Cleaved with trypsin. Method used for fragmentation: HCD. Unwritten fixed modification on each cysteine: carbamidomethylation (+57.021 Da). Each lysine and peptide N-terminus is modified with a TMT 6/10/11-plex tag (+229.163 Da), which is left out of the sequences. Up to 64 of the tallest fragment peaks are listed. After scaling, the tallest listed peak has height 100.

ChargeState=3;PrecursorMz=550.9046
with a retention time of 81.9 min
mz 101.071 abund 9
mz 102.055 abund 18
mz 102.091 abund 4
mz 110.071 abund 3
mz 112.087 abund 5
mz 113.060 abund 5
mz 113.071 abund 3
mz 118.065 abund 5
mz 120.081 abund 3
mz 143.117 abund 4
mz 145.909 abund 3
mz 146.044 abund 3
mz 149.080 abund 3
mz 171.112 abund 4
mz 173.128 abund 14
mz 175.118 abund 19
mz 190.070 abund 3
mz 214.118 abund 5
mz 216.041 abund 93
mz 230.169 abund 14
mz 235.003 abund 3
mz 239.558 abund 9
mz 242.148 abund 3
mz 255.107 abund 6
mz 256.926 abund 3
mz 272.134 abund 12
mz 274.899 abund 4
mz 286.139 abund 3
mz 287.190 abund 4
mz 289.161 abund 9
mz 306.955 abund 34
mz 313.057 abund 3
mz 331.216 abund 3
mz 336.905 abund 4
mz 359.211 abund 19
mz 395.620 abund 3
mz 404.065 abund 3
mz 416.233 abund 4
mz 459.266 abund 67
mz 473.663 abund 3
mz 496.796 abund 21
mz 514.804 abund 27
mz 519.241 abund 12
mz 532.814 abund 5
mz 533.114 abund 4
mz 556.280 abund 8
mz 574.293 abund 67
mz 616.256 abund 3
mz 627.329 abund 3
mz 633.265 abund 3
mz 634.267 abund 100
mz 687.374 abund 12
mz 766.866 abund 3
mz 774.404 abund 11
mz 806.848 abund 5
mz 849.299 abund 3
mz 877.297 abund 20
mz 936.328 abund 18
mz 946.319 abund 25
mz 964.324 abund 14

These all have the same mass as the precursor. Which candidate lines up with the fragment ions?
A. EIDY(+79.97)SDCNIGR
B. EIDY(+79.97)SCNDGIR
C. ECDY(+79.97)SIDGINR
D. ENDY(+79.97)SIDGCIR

ECDY(+79.97)SIDGINR, choice C. Number of matched b and y ions: 3 for A, 3 for B, 11 for C and 2 for D.

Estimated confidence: 0.99
Peak identities:
| m/z | ion |
|---|---|
| 102.06 | immonium E |
| 112.09 | immonium R-NH3 |
| 143.12 | internal GI-CO |
| 171.11 | internal GI |
| 175.12 | y1 |
| 216.04 | immonium Y(ph) |
| 230.17 | whole tag |
| 272.13 | y2-NH3 |
| 286.14 | internal IDG |
| 289.16 | y2 |
| 331.22 | a1 |
| 359.21 | b1 |
| 459.27 | y4 |
| 519.24 | b2 |
| 556.28 | y5-H2O |
| 574.29 | y5 |
| 616.26 | b3-H2O |
| 634.27 | b3 |
| 687.37 | y6 |
| 774.40 | y7 |
| 849.30 | a4 |
| 877.30 | b4 |
| 936.33 | a5 |
| 946.32 | b5-H2O |
| 964.32 | b5 |